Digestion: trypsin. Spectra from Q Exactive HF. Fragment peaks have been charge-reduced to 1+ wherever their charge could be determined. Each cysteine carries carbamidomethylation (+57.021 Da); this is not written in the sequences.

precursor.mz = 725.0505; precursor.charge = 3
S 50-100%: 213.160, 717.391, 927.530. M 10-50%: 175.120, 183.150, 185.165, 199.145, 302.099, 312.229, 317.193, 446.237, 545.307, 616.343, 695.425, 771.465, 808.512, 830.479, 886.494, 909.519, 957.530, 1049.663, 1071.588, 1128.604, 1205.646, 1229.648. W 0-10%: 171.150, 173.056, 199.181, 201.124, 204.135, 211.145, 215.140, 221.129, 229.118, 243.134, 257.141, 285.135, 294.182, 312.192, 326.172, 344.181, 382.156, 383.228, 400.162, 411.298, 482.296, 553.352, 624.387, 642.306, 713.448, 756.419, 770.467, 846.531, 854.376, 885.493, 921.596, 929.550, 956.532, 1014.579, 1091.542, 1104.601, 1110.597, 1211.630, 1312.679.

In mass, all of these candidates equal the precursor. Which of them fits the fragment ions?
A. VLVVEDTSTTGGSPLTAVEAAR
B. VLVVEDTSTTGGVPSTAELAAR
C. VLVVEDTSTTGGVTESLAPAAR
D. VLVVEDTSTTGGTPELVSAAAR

A, peptide VLVVEDTSTTGGSPLTAVEAAR.

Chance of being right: 99%
Labelled peaks: {"y9": 927.530, "y7": 717.391, "b2": 213.160, "a2": 185.165, "y6": 616.343, "y5": 545.307, "y12": 1128.604, "b3": 312.229, "y8": 830.479, "PL-CO internal": 183.150, "y4": 446.237, "y9-H2O": 909.519, "y13": 1229.648, "y1": 175.120, "y11": 1071.588, "VV internal": 199.145, "y3": 317.193, "VV-CO internal": 171.150, "PL internal": 211.145, "y12-H2O": 1110.597, "y13-H2O": 1211.630, "LT internal": 215.140, "PLTA internal": 383.228, "PLT-H2O internal": 294.182, "PLT internal": 312.192, "VE internal": 229.118, "b7": 756.419, "y14-H2O": 1312.679, "VE-CO internal": 201.124, "PLTAV internal": 482.296, "b4": 411.298}